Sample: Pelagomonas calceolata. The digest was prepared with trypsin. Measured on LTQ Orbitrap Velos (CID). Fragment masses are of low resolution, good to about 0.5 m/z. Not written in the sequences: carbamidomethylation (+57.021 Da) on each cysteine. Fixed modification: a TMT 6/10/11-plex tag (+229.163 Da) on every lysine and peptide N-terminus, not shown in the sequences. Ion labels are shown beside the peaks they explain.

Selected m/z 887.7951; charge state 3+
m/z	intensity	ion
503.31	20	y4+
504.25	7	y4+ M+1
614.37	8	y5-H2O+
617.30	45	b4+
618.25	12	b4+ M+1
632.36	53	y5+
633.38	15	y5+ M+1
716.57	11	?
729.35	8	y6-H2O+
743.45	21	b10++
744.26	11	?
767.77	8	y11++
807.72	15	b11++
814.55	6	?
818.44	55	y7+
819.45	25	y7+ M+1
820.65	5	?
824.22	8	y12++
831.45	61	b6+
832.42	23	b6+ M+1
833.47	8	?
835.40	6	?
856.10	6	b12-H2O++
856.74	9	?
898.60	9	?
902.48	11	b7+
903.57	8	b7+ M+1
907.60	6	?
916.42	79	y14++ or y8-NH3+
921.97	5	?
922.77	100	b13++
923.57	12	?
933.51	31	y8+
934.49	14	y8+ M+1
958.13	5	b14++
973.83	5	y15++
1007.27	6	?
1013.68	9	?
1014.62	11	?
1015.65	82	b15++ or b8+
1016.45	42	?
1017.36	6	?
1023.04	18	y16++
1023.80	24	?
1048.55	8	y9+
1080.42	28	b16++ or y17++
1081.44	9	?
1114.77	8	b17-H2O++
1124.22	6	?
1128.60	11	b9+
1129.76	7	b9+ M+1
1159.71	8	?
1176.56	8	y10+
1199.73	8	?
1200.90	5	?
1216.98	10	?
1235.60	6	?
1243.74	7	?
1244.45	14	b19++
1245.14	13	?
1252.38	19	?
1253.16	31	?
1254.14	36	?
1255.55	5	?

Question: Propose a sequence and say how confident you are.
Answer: GTNDVDAILKQDDADESLQR - 99%